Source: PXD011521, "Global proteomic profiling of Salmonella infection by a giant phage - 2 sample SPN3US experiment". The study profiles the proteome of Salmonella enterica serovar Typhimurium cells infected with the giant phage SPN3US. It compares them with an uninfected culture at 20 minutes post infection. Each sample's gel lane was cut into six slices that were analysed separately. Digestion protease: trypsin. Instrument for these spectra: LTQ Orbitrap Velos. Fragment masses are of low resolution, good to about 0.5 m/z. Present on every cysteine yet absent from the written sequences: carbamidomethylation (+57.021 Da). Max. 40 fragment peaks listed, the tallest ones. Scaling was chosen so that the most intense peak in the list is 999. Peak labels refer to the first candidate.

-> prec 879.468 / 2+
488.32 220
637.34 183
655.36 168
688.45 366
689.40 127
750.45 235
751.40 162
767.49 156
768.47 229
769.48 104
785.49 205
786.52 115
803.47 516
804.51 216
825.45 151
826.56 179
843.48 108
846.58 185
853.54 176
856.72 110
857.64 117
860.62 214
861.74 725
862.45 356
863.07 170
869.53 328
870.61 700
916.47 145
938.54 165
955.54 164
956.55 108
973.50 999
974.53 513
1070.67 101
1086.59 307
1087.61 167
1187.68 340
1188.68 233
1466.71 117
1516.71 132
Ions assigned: 488.32 y4, 688.45 y6, 803.47 y7, 916.47 y8, 973.50 y9, 1086.59 y10, 1187.68 y11, 1516.71 y14, 785.49 b7, 955.54 b9, 1070.67 b10, 655.36 b6-NH3, 767.49 b7-H2O, 768.47 b7-NH3, 825.45 b8-NH3, 938.54 b9-NH3, 1466.71 b14-NH3, 870.61 precursor-H2O^2+, 689.40 y6 iso1, 769.48 b7-NH3 iso1, 786.52 b7 iso1, 804.51 y7 iso1, 974.53 y9 iso1, 1087.61 y10 iso1, 1188.68 y11 iso1
Putative peptide: QINSQTLGLDSLNVQK (99%)
Modified residues: none
Elemental formula: C74H128N22O27
Monoisotopic mass: 1756.9319 Da
Cleavages seen: 8 of 15
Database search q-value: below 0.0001